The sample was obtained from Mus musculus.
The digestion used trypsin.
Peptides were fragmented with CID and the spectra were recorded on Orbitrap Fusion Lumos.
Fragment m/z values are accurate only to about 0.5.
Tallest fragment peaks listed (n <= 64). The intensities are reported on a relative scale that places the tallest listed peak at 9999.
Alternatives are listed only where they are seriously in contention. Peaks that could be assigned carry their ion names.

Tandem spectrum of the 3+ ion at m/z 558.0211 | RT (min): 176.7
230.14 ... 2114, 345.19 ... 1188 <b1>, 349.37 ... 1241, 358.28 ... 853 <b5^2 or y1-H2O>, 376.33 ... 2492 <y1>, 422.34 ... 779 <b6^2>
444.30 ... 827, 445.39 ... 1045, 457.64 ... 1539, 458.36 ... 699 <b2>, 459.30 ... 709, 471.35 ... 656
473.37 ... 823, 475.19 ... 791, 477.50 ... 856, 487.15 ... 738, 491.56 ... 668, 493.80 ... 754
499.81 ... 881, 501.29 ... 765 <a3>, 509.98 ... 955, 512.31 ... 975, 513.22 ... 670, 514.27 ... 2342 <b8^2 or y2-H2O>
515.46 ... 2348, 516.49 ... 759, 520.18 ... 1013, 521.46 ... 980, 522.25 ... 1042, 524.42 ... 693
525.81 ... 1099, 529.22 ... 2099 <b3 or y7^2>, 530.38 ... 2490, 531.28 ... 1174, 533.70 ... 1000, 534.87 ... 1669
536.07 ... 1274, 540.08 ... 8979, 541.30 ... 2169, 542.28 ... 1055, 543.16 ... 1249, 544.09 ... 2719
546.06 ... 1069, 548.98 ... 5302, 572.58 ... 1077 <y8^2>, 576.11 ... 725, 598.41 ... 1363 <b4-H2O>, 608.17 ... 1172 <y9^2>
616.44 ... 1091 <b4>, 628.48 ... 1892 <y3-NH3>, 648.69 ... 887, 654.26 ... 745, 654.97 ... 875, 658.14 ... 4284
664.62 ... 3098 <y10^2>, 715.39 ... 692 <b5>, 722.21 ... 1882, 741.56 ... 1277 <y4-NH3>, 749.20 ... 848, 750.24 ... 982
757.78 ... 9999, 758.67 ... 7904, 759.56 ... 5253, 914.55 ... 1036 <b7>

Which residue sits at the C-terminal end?
K, lysine.

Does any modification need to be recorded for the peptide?
Yes, this peptide carries a TMT 6/10/11-plex tag on the N-terminus and a TMT 6/10/11-plex tag on K11.

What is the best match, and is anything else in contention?
* (tmt)-DLASVQALLRK(tmt) - very strong

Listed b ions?
b1, b2, b4, b5, b6 and b7.

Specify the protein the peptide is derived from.
Spectrin alpha chain, non-erythrocytic 1 (Sptan1, P16546), residues 286 to 296.

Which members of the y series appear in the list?
y1, y8, y9 and y10.